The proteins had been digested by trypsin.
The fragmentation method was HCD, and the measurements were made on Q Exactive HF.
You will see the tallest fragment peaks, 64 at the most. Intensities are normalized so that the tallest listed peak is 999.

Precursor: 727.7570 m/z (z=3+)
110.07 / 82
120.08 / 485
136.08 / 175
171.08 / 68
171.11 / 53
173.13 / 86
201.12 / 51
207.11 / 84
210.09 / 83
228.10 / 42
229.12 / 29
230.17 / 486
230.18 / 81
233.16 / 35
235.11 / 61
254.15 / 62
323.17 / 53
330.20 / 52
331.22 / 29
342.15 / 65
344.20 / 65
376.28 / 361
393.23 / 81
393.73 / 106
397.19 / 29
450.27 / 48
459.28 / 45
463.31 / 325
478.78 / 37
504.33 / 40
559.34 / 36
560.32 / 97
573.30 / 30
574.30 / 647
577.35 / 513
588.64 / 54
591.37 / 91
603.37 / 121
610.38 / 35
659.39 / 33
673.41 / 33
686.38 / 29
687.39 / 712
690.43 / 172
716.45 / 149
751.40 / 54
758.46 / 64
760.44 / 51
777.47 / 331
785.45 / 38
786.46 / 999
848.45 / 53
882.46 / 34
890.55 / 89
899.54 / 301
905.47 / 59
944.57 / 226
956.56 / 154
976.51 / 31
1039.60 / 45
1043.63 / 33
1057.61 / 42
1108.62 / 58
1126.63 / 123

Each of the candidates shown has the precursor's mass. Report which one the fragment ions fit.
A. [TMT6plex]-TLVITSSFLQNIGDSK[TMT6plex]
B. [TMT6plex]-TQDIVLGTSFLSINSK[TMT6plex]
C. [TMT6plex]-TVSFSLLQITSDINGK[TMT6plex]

Choice B, [TMT6plex]-TQDIVLGTSFLSINSK[TMT6plex]. The number of matched b and y ions is 3 for A, 14 for B and 3 for C.

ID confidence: 99%
Fragment matches:
b5 786.46
b4 687.39
b3 574.30
y3 577.35
intact tag 230.17
imm(F) 120.08
y1 376.28
y5 777.47
y2 463.31
b6 899.54
y4 690.43
b7 956.56
b9-H2O 1126.63
y3-NH3 560.32
y6 890.55
LS-CO internal 173.13
SF-CO internal 207.11
a5 758.46
SF internal 235.11
LG internal 171.11
LS internal 201.12
y5-NH3 760.44
b2 459.28
b8-H2O 1039.60
b8 1057.61
y3-H2O 559.34
a4 659.39
y4-NH3 673.41
DI internal 229.12
b1 331.22